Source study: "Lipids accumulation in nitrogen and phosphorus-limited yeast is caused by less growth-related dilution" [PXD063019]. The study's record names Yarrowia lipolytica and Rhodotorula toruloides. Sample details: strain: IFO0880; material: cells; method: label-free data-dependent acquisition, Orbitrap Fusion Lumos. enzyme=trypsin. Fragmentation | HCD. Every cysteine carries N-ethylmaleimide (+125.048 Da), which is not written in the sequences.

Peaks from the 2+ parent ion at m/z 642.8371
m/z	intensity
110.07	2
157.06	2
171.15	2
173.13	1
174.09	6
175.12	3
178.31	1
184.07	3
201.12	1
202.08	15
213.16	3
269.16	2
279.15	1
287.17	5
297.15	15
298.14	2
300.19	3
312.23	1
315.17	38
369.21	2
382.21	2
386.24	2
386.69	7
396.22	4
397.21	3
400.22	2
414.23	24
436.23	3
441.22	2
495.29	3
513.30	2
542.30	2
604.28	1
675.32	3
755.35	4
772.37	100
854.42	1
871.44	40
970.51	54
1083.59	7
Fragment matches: y1 +R (175.12); y3 +HE (441.22); y4 +Y (604.28); y5 +A (675.32); y6 +P (772.37); y6++ (386.69); y7 +V (871.44); y7++ (436.23); y8 +V (970.51); y9 +I (1083.59); y9++ (542.30); b2 +NS (202.08); b3 +I (315.17); b4 +V (414.23); b5 +V (513.30); y6-NH3 (755.35); y7-NH3 (854.42); b2-H2O (184.07); b3-H2O (297.15); b3-NH3 (298.14); b4-H2O (396.22); b4-NH3 (397.21); b5-H2O (495.29); a2 (174.09); a3 (287.17); a4 (386.24); int. SI-CO (173.13); int. SI (201.12); int. IV (213.16); int. SIV (300.19); int. IVV (312.23); immonium H (110.07)
Sequences that fit:
1. NSIVVPAYHER: 0.99
Formula: C57H89N17O17
Theoretical neutral mass: 1283.6622 Da
Precursor mass error: -2.0 ppm
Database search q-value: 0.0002
Observed mass: 1283.660 Da
Order not fixed by the main ion series: N1-S2, H9-E10